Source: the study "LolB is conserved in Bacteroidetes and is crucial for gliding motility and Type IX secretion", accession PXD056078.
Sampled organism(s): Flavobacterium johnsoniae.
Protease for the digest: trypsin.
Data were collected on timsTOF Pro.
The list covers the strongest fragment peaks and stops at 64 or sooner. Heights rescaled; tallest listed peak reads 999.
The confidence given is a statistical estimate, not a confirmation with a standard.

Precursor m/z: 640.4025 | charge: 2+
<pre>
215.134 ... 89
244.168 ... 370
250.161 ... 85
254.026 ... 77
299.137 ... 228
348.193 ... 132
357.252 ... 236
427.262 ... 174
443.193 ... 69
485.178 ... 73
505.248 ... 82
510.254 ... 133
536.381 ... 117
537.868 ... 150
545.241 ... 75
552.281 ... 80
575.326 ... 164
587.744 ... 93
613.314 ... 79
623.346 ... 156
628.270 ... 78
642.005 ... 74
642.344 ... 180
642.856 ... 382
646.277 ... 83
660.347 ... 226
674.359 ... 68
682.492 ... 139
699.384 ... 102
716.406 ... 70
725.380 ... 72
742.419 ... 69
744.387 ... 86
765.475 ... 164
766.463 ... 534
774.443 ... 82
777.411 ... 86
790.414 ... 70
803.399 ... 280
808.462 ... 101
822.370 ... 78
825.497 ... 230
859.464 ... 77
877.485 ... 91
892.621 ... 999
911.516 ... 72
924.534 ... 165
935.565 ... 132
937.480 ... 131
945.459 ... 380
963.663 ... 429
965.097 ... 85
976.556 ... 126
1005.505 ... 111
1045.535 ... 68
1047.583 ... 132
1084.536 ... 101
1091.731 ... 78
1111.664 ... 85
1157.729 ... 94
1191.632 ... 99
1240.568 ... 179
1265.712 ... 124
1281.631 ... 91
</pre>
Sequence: STQAPIVILPIK (90%)
PTMs: none; Chemical formula: C60H106N14O16; Error: -0.5 ppm; Explained intensity: 23%; Backbone bonds with an ion: 5 of 11; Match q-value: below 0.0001; Protein: Carbamoyltransferase (Fjoh_3910, A5FCZ2); Protein positions: 279-290; Protein's organism: Flavobacterium johnsoniae; Residues the ladder does not order: S1-T2, P5-I6, V7-L9, P10-K12
Matched peaks: b3-18 299.14, y3 357.25, int(PIVIL) 536.38, y6 682.49, y8 892.62, y9 963.66, y10 1091.73